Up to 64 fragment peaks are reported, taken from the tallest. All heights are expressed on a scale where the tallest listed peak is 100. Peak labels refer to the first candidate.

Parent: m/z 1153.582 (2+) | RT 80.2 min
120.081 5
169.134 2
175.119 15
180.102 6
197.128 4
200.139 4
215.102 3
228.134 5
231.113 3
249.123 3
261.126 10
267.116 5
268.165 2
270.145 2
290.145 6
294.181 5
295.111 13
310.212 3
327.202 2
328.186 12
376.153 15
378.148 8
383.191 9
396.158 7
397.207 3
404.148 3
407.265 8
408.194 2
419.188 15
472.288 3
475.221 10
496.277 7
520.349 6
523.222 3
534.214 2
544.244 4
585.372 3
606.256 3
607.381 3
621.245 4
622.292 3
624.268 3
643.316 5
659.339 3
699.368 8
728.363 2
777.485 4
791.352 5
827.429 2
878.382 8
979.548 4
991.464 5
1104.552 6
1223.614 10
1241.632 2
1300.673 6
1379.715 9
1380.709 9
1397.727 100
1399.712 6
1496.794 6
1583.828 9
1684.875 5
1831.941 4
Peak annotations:
mz,ion
175.12,y1
290.15,y2
419.19,y3
534.21,y4
621.25,y5
791.35,y7
878.38,y8
991.46,y9
1104.55,y10
1300.67,y12
1397.73,y13
699.37,y13++
1496.79,y14
1583.83,y15
1684.88,y16
1831.94,y17
215.10,b2
328.19,b3
475.22,b4
622.29,b5
1379.72,y13-H2O
1380.71,y13-NH3
659.34,b6-CH4SO
169.13,int VP-CO
197.13,int VP
231.11,int FT-H2O
249.12,int FT
261.13,int LM(+15.99)
267.12,int M(+15.99)F-CO
294.18,int VPP
295.11,int M(+15.99)F
310.21,int PVL
376.15,int DLM(+15.99)
378.15,int M(+15.99)FT-H2O
396.16,int M(+15.99)FT
407.27,int PPVL
408.19,int LM(+15.99)F
520.35,int PPVLL
523.22,int DLM(+15.99)F
607.38,int PPVLLS
120.08,immonium F
ID: VDLM(+15.99)FTSVPPVLLSGLSDEDR
Confidence: firm, 99%
Modified residues: oxidation on M4 | Theoretical neutral mass: 2305.1512 Da | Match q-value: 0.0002 | Protein match: Lipoprotein, putative (TDE_1072, Q73NT0) | Location: 64-84 | Taxon: Treponema denticola | Observed mass: 2305.149 Da | Stretches of unproven order: V1-D2, P10-V11, G15-L16

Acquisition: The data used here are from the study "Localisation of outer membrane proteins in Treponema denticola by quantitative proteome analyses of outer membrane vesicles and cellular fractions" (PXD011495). Organism of origin: Treponema denticola ATCC 35405. Experimental condition: strain: ATCC 35405. The peptides result from digestion with trypsin. Acquisition instrument: Q Exactive.